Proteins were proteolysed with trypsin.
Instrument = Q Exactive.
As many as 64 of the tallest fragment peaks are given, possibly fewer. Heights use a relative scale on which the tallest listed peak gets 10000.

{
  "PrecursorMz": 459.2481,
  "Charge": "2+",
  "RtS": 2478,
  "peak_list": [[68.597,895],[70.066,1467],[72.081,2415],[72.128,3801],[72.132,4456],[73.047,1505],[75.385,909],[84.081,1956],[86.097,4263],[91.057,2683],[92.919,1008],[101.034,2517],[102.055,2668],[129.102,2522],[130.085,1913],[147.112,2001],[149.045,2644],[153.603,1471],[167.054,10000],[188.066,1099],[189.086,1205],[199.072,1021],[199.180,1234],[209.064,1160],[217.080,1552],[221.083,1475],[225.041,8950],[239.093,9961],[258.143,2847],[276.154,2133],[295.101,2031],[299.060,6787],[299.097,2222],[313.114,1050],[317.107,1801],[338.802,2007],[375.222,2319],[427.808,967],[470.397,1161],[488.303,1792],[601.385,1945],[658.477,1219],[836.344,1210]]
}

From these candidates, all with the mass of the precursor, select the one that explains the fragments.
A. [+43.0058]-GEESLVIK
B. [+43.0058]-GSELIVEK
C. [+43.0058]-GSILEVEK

Answer: B ([+43.0058]-GSELIVEK).

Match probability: 85%
Identified fragments: y1 at 147.112 | y2 at 276.154 | y3 at 375.222 | y4 at 488.303 | y5 at 601.385 | b1 at 101.034 | b2 at 188.066 | b3 at 317.107 | y1-H2O at 129.102 | y1-NH3 at 130.085 | y2-H2O at 258.143 | b3-H2O at 299.097 | imm(V) at 72.081 | imm(K-NH3) at 84.081 | imm(L/I) at 86.097 | imm(E) at 102.055